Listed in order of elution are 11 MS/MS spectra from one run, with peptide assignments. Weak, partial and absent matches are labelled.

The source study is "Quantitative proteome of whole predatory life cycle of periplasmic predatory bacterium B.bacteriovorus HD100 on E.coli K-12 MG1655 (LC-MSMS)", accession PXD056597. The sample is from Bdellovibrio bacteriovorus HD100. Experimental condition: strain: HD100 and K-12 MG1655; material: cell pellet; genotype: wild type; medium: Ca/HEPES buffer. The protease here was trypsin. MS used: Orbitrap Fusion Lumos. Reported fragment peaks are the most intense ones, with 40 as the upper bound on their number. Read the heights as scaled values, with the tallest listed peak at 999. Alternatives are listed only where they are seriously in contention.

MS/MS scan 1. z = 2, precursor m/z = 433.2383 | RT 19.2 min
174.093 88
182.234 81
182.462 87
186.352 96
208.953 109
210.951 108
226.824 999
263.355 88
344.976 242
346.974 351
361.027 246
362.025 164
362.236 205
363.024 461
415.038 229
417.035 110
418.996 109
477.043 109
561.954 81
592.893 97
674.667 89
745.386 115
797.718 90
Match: unknown

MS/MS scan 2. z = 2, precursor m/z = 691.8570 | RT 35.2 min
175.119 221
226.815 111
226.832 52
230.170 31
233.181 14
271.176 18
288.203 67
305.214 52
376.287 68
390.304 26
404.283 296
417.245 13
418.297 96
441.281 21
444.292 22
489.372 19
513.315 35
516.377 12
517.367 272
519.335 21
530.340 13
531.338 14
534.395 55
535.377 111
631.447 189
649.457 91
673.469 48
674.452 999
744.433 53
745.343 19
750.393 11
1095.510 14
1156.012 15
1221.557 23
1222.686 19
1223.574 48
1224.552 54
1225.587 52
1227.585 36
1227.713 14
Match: [TMTpro]-SGETASEELR [leaning, 80%]
Fragment assignments:
y1 175.119
y2 288.203
y3 417.245
b5 750.393
b8 1095.510
y2-NH3 271.176
intact tag 305.214

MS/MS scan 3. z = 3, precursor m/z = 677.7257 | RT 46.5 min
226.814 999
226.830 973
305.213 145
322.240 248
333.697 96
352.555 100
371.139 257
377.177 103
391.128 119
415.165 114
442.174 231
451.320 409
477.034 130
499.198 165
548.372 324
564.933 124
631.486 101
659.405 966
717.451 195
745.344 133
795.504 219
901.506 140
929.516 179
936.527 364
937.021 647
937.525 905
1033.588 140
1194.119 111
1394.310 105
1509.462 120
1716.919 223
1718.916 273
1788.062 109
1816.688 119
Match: none found

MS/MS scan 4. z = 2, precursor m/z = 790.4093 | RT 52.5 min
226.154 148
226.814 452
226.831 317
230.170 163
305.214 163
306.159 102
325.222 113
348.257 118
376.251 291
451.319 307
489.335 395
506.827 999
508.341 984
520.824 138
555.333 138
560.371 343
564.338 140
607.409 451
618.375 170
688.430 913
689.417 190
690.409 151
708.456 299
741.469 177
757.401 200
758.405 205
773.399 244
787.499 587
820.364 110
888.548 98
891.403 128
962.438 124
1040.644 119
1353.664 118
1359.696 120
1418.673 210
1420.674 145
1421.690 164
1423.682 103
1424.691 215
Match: none found

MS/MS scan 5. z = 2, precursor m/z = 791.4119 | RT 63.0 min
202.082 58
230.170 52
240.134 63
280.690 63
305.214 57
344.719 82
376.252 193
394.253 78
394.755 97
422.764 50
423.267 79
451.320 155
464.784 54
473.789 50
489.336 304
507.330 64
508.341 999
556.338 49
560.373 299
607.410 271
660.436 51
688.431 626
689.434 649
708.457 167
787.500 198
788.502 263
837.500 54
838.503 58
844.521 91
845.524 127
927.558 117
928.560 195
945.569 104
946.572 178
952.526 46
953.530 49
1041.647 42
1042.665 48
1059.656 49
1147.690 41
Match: not identified
Some peaks fit a peptide that may have been co-isolated: [TMTpro]-AIAQVGTISANSDETVGK[TMTpro], charge 3, m/z 790.44; its peaks: y1 451.320, b2 489.336, y2 508.341, b3 560.373, y3 607.410, b4 688.431, y4 708.457, b5 787.500, y5 837.500, b6 844.521, b7 945.569, y6 952.526

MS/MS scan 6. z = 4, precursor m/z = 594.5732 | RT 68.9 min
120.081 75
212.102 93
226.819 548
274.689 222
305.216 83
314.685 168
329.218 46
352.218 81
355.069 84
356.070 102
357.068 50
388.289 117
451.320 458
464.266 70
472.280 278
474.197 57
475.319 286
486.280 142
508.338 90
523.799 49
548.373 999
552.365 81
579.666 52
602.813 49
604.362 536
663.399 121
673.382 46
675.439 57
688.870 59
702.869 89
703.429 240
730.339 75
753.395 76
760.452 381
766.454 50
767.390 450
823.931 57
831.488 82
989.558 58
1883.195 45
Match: none found

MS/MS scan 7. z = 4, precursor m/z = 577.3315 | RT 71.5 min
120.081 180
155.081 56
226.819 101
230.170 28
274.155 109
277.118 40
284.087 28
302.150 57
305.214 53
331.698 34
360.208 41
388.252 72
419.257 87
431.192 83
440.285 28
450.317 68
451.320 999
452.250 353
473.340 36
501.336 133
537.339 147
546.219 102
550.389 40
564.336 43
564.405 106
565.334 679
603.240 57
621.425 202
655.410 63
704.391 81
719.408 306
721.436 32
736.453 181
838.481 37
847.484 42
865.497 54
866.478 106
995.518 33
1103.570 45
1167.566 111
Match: unassigned
Some peaks fit a peptide that may have been co-isolated: [TMTpro]-M[Oxidation]IPGFEDGIK[TMTpro], charge 3, m/z 577.66; its peaks: y1 451.320, y2 564.405, b2 565.334, y3 621.425, b4 719.408, y4 736.453, y5 865.497, b5 866.478, b6 995.518, b8 1167.566

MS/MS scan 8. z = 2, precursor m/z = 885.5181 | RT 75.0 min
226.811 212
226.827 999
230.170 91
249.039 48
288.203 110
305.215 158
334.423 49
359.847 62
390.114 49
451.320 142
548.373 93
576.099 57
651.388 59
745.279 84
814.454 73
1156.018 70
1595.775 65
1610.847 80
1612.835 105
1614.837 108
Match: no reliable match

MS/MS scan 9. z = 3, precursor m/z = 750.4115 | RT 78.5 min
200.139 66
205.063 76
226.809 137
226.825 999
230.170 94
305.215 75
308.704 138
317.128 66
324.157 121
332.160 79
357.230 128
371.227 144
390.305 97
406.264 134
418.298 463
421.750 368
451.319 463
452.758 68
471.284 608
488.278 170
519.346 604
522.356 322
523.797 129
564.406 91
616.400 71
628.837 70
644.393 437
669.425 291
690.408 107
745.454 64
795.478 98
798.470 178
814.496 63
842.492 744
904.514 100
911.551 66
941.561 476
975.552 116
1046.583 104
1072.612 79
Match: no confident match

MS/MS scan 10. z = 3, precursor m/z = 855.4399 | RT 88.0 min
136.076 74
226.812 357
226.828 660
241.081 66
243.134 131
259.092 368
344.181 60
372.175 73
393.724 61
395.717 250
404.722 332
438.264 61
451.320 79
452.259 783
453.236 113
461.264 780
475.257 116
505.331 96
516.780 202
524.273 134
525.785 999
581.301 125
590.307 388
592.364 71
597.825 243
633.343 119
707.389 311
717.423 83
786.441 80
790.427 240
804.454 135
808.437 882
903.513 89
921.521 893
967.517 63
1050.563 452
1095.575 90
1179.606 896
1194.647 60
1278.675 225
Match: unidentified

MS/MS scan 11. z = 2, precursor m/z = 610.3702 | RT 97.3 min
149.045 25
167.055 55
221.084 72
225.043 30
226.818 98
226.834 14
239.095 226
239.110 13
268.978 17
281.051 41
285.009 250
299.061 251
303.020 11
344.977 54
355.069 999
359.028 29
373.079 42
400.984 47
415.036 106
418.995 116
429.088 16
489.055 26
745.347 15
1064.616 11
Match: no reliable match